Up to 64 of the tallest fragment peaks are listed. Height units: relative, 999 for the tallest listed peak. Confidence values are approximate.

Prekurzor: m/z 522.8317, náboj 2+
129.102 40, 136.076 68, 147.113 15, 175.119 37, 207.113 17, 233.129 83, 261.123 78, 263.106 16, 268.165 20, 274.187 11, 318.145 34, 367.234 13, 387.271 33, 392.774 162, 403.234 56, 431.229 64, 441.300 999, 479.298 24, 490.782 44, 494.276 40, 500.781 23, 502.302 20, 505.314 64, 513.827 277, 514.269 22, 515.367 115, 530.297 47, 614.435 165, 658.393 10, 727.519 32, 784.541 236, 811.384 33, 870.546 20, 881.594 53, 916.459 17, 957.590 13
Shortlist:
1) YPGLVKIVR (99%)
Chemical formula: C50H85N13O11
Precursor error: -0.3 ppm
Explained intensity: 88%
Bonds covered: 8 of 8
Neutral mass: 1043.649 Da
Residues the ladder does not order: none
Ions assigned:
- 175.119: y1
- 274.187: y2
- 387.271: y3
- 515.367: y4
- 614.435: y5
- 727.519: y6
- 784.541: y7
- 392.774: y7(2+)
- 881.594: y8
- 441.300: y8(2+)
- 261.123: b2
- 318.145: b3
- 431.229: b4
- 530.297: b5
- 658.393: b6
- 870.546: b8
- 233.129: a2
- 403.234: a4
- 502.302: a5
- 513.827: precursor-H2O(2+)
- 268.165: internal PGL
- 367.234: internal PGLV
- 136.076: imm(Y)

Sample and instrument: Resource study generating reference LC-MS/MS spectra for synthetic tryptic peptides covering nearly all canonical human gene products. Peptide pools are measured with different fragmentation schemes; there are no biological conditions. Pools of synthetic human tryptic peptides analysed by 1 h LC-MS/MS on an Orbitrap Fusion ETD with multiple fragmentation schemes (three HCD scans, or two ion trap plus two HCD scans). Recorded for this sample: run type: standard. Fragmentation = HCD. The peptides are synthetic standards.